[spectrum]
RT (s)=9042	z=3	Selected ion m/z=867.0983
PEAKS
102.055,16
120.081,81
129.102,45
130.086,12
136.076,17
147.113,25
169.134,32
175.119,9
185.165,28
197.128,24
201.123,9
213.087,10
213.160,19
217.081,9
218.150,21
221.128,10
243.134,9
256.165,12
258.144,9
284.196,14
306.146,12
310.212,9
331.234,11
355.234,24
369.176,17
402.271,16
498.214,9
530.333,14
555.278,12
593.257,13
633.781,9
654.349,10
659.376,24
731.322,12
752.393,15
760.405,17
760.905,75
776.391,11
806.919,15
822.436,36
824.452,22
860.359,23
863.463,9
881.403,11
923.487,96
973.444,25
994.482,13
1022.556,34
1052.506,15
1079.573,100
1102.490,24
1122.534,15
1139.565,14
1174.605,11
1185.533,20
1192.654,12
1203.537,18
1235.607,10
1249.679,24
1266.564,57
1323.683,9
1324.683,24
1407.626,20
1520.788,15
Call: KTEEAGDEIETFGLGVTYEQALAK (prob. 0.99)
Formula: C114H179N27O42
Error: +1.1 ppm
Share of listed intensity explained: 56%
Cleavages seen: 17 of 23
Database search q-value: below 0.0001
Protein match: Microtubule-associated protein 2 (MAP2, P11137)
Taxon: Homo sapiens
Precursor neutral mass: 2598.273 Da
Fragment matches:
102.055,immonium E
120.081,immonium F
129.102,y1-H2O
130.086,y1-NH3
136.076,immonium Y
147.113,y1
201.123,y2-NH3
218.150,y2
243.134,int. EI
256.165,int. ALA
258.144,int. GVT
306.146,int. TFG
331.234,y3
402.271,y4
530.333,y5
659.376,y6
731.322,b7
822.436,y7
860.359,b8
923.487,y8
973.444,b9
1022.556,y9
1079.573,y10
1102.490,b10
1185.533,b11-H2O
1192.654,y11
1203.537,b11
1249.679,y12
1407.626,b13

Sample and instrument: Sample from Homo sapiens. Tissue lysed in 5% SDS, S-Trap digestion with trypsin, nanoUPLC C18 (T3 HSS) 150 min gradient, Q Exactive HFX, data-dependent acquisition Top20. The proteins underwent trypsin digestion. Spectra were acquired by HCD fragmentation.